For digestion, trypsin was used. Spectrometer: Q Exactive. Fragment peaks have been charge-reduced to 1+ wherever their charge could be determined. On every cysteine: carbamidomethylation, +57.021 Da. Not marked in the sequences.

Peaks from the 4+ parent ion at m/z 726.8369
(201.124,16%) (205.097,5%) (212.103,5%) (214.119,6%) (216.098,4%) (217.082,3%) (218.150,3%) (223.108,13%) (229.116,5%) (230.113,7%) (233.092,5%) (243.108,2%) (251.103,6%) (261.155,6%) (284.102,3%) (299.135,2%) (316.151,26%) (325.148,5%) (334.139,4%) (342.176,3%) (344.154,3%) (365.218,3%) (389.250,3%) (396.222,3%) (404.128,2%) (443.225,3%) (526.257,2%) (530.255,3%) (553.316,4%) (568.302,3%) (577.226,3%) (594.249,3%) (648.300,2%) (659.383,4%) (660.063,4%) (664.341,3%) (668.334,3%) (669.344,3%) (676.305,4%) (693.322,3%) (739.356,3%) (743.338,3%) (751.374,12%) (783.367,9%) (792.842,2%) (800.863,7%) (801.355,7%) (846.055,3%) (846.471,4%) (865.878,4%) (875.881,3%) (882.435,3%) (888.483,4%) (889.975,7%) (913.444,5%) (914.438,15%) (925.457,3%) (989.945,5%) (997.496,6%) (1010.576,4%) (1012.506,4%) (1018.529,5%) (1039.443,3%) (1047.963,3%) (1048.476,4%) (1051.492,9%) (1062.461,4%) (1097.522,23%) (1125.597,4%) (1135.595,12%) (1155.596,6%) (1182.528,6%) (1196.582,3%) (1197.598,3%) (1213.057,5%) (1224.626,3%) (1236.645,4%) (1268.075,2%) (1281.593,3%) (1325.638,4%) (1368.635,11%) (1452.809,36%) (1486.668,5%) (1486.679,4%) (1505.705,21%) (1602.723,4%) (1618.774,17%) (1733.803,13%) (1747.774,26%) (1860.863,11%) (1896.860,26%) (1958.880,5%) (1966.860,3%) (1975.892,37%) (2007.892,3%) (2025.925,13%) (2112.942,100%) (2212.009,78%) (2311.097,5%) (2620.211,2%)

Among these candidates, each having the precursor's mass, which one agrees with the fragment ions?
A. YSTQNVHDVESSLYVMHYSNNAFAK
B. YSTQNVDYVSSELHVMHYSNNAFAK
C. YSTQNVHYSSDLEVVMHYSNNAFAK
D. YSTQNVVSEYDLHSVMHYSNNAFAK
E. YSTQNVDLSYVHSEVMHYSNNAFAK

Best fit: D
Count of matched b and y ions: 16 for A, 16 for B, 15 for C, 22 for D and 17 for E.

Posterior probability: 99%
Annotation: {"y2": 218.15, "y3": 365.22, "y6": 664.34, "y7": 751.37, "y8": 914.44, "y9": 1051.49, "y9++": 526.26, "y10": 1182.53, "y11": 1281.59, "y12": 1368.64, "y13": 1505.71, "y14": 1618.77, "y15": 1733.80, "y16": 1896.86, "y17": 2025.93, "y18": 2112.94, "y19": 2212.01, "y20": 2311.10, "y21++": 1213.06, "b2": 251.10, "b5": 594.25, "b6": 693.32, "y2-NH3": 201.12, "y17-H2O": 2007.89, "y18-H2O++": 1047.96, "y18-NH3++": 1048.48, "y19-H2O++": 1097.52, "y22-H2O++": 1268.08, "b2-H2O": 233.09, "b3-H2O": 334.14, "b5-NH3": 577.23, "a2": 223.11, "int(TQ-H2O)": 212.10, "int(NV)": 214.12, "int(SE)": 217.08, "int(TQ)": 230.11, "int(QN)": 243.11, "int(VSE)": 316.15, "int(QNV)": 342.18, "int(TQN)": 344.15, "int(TQNV)": 443.23}